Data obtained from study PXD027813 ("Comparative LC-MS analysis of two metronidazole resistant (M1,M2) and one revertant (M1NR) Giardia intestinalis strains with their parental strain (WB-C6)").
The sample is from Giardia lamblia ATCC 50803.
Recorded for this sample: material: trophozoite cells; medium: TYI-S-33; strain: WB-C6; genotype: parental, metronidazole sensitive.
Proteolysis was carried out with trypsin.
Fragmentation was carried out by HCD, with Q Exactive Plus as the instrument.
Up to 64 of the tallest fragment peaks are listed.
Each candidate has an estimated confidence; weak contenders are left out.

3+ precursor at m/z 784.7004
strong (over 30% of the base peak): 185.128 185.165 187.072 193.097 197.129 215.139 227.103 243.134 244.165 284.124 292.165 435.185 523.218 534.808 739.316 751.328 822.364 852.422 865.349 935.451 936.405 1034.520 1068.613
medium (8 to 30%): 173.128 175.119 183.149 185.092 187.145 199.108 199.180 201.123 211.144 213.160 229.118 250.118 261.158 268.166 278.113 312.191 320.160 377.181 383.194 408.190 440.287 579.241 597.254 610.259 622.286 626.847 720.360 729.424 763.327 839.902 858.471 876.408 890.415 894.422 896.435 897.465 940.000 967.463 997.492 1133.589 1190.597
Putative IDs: {"[+57.0215]-YVDLSDDAPEGVVIAEVDC[+57.0215]TK": "leaning, 65%"}
Measured neutral mass: 2351.079 Da
Identified fragments: y_3 at 408.190, y_4 at 523.218, y_5 at 622.286, y_6 at 751.328, y_7 at 822.364, y_8 at 935.451, y_9 at 1034.520, y_10 at 1133.589, y_11 at 1190.597, b_2 at 320.160, b_3 at 435.185, b_7 at 865.349, b_8 at 936.405, a_1 at 193.097, a_2 at 292.165, internal DAP at 284.124, internal PEGV at 383.194